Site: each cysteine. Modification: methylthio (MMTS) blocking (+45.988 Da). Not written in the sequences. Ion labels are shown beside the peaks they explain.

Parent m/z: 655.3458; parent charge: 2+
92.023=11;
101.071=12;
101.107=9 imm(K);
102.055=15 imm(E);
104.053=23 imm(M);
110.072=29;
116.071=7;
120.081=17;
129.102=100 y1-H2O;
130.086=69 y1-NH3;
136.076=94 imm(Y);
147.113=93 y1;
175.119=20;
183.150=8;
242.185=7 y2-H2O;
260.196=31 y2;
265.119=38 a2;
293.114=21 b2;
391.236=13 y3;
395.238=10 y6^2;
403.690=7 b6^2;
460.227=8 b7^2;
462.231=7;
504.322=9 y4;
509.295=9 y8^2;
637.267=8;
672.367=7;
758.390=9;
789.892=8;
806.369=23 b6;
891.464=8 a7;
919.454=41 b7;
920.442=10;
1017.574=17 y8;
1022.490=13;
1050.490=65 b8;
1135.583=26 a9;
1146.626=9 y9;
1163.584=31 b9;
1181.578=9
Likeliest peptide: YELDREIMLK 99%
Modifications: none; Elemental formula: C58H96N14O18S; Mass error: +1.7 ppm; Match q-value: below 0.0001; Protein match: Skin secretory protein xP2-like isoform X1 (LOC103514141, A0A1S3D9I6); Precursor neutral mass: 1308.677 Da; Order taken from the database: L3-D4, R5-E6

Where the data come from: Taxonomy: Diaphorina citri. Digestion: trypsin. The instrument was Q Exactive.